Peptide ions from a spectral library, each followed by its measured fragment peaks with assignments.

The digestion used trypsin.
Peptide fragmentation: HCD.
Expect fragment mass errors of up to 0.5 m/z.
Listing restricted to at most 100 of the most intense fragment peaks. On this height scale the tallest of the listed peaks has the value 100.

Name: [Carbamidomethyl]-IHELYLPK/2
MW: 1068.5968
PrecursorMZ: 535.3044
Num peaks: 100
110.02 34 imm H
113.01 4
120.09 3
129.07 25 y1-H2O
130.09 9
132.91 3
136.10 15 imm Y
138.07 4
143.11 95 a1
144.08 5
145.04 4
147.07 27 y1
165.93 9
173.19 3
175.20 4
178.02 4
199.07 4
221.06 4
223.00 3
226.16 24 y2-H2O
227.11 6
234.10 18
235.11 19
239.06 5
242.99 7
243.77 4
244.12 100 y2
244.56 9
245.14 7
249.13 6
256.04 3
260.10 3
263.10 8
267.01 18
280.11 8 a2
280.83 3
291.00 11
295.04 5
307.10 3
308.12 23 b2
309.04 4
335.23 3
343.29 4
357.24 9 y3
362.10 8
373.05 6
380.05 12
388.15 4
392.18 7
406.18 13
408.13 7
409.14 4
414.96 4
437.17 38 b3
437.57 3
438.28 5
450.17 25 y7^2+
450.64 5
451.42 3
451.99 3
456.23 5
456.74 4
489.15 3
491.19 3
492.06 4
493.10 3
505.14 9
515.14 7
520.21 10 y4
525.25 5
543.21 26
543.94 5
549.66 3
550.23 47 b4
551.18 7 b4 13C
557.17 3
565.22 4
571.09 9
620.19 4
628.04 3
628.35 5
631.29 7
633.23 12 y5
656.28 29
656.84 5
657.39 4
668.35 9
685.27 10 a5
713.26 18 b5
713.63 3
714.36 7
725.40 4
752.28 4
762.36 10 y6
762.83 4
798.54 4
808.40 3 b6-H2O
826.37 7 b6
899.40 9 y7
900.61 5
Match probability: 90%